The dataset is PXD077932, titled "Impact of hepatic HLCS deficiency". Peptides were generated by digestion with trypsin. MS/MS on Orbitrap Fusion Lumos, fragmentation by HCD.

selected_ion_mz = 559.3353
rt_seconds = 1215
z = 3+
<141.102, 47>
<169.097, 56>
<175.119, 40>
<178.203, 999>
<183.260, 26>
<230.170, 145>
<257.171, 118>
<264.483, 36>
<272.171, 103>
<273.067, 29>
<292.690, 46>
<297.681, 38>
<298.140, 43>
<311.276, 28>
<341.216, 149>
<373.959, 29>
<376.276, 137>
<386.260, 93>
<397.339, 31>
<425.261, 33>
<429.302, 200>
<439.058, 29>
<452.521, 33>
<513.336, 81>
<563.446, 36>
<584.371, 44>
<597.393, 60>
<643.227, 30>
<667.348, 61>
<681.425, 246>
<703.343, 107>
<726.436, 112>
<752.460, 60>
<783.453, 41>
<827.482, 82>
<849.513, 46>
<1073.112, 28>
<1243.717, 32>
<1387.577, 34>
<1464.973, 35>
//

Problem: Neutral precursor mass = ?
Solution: Neutral mass = 3 × (m/z − 1.00728) = 1674.984 Da.

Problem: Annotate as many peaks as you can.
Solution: 376.276 [y1] | 513.336 [y2] | 257.171 [y2^2] | 584.371 [y3] | 292.690 [y3^2] | 681.425 [y4] | 341.216 [y4^2] | 752.460 [y5] | 849.513 [y6] | 425.261 [y6^2] | 429.302 [b2] | 597.393 [b4] | 726.436 [b5] | 827.482 [b6] | 298.140 [int PAE] | 230.170 [cleaved tag]

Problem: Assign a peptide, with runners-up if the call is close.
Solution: AK(+229.16)PAETPAPAHK(+229.16)
Confidence: secure

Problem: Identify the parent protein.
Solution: Dihydrolipoyllysine-residue succinyltransferase component of 2-oxoglutarate dehydrogenase complex, mitochondrial (Dlst, Q9D2G2), residues 154 to 165.